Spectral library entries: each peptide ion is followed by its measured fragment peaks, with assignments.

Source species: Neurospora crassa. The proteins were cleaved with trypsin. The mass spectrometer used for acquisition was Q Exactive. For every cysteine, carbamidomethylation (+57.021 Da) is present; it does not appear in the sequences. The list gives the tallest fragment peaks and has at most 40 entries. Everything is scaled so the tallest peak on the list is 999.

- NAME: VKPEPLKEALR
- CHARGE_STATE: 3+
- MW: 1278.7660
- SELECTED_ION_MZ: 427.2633
           Peak m/z  Relative intensity          Annotation
-----------------------------------------------------------
            104.053                  50
            110.072                 317
            120.081                 310
            129.102                 945
            130.086                  91
            131.081                  74
            136.076                 161
            147.113                 109
            158.092                  49             y_1-NH3
            166.061                  57
            173.128                  56
            175.119                 290                 y_1
            183.149                 116
            191.118                  57
            195.088                  92
            197.104                  81
            199.107                 169
            201.123                  85
            208.072                 115
            211.144                  56             b_2-NH3
            224.116                  47
            225.098                 999
            244.166                  62
            272.171                 193
            288.203                 177                 y_2
            319.671                 109
            321.130                 127
            328.194                  53
            339.141                 385
            359.240                  50                 y_3
            367.136                 170
            413.761                 151               y_7^2
            430.241                  68
            488.283                  74                 y_4
            501.277                 109
            580.308                  51
            616.378                 127                 y_5
            723.365                  63
            729.463                  44                 y_6
            826.514                 301                 y_7
END
Confidence in the match: 0.98

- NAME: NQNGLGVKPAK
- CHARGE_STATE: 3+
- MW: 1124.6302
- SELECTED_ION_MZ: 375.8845
           Peak m/z  Relative intensity          Annotation
-----------------------------------------------------------
            110.072                 357
            112.087                  26
            129.102                 999             y_1-H2O
            130.086                 127             y_1-NH3
            132.077                  62
            136.076                 148
            141.102                  26
            143.118                  82
            147.113                 137                 y_1
            158.092                  24
            166.061                  58
            169.097                  57
            172.071                  59
            175.119                 221
            185.092                  69
            187.108                  25
            204.134                  69
            209.056                  25
            209.140                  69
            213.087                  58
            218.150                  47                 y_2
            226.082                  66             b_2-NH3
            235.119                 102
            237.134                  52
            267.639                  46
            281.635                  51
            297.191                  71             y_3-H2O
            300.197                 222               y_6^2
            315.202                 271                 y_3
            359.239                  26
            385.247                  55               y_8^2
            425.215                  74
            425.287                  45             y_4-H2O
            443.296                  87                 y_4
            476.245                  63
            562.263                  64
            599.387                 118                 y_6
            613.304                 104
            712.370                  76
            849.428                  27
END
Confidence in the match: 0.99

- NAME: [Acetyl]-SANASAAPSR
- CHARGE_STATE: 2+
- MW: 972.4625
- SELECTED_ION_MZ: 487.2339
           Peak m/z  Relative intensity          Annotation
-----------------------------------------------------------
            101.071                 171
            102.055                 133                 a_1
            110.072                 759
            112.087                 119      R-NH3 immonium
            115.087                 121
            120.081                 107
            129.066                 128
            129.102                 999
            130.086                 176
            131.081                  57
            136.062                 145
            136.076                 228
            147.113                 195
            152.057                 106
            158.092                 194             y_1-NH3
            159.077                 175
            169.097                  96
            169.133                  90
            175.119                 551                 y_1
            183.077                 272             b_2-H2O
            185.092                  97
            186.087                 352
            195.087                 112
            197.129                  92
            199.071                  93
            225.098                 102
            226.118                 122
            270.107                 131
            290.189                  98
            315.132                 164                 b_3
            340.205                  59
            342.177                 206             y_3-NH3
            359.202                 203                 y_3
            386.165                 102                 b_4
            430.242                 219                 y_4
            452.247                 153
            501.278                 379                 y_5
            511.273                  91
            588.311                 442                 y_6
            659.347                 192                 y_7
END
Confidence in the match: 0.90

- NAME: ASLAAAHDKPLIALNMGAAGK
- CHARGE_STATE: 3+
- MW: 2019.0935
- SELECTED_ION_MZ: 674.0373
           Peak m/z  Relative intensity          Annotation
-----------------------------------------------------------
            110.072                 999          H immonium
            129.102                 415             y_1-H2O
            131.082                 217                 a_2
            147.113                 233                 y_1
            157.133                 212           int LA-CO
            159.077                 245                 b_2
            159.092                 840
            171.091                 135
            173.129                 264           int SL-CO
            175.119                 143
            183.149                 250           int PL-CO
            185.128                 186              int LA
            201.123                 176              int SL
            204.134                 357                 y_2
            211.144                 257              int PL
            253.093                 317              int HD
            254.150                 741             b_3-H2O
            257.140                 404
            272.160                 331                 b_3
            275.171                 374                 y_3
            285.134                 386
            325.186                 150             b_4-H2O
            343.196                 216                 b_4
            346.208                 159                 y_4
            381.187                 140             int HDK
            387.187                 135
            403.230                 403                 y_5
            534.271                 274                 y_6
            618.346                 248
            648.313                 434                 y_7
            731.433                 165
            761.398                 335                 y_8
            804.433                 221
            832.434                 558                 y_9
            846.459                 491
            917.503                 573
            945.521                 220                y_10
           1064.537                 522
           1155.657                 266                y_12
           1211.604                 241
END
Confidence in the match: 0.99

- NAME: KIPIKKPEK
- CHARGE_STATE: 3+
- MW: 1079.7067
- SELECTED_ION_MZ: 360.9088
           Peak m/z  Relative intensity          Annotation
-----------------------------------------------------------
            110.072                 336
            112.087                  57
            115.087                  51
            120.081                 235
            129.102                 999             y_1-H2O
            130.086                 137             y_1-NH3
            136.062                  86
            136.076                 115
            147.113                 148                 y_1
            157.133                 190
            173.129                  82
            175.119                 258
            183.149                 238
            197.165                 158
            199.107                  51
            211.144                  82
            225.160                  46             b_2-NH3
            227.101                  80
            240.134                  57
            242.186                  50                 b_2
            257.197                  73
            272.174                  61
            311.674                  68
            312.167                  44
            320.680                 384
            339.239                  48                 b_3
            369.225                 121
            373.208                 277                 y_3
            376.196                  56
            385.199                  49
            411.268                  53           y_7-H2O^2
            419.731                  57
            420.275                 119               y_7^2
            449.250                 128
            466.241                  59
            501.309                  60
            622.341                  45
            623.328                  47
            629.398                 104                 y_5
            640.356                  48
END
Confidence in the match: 0.99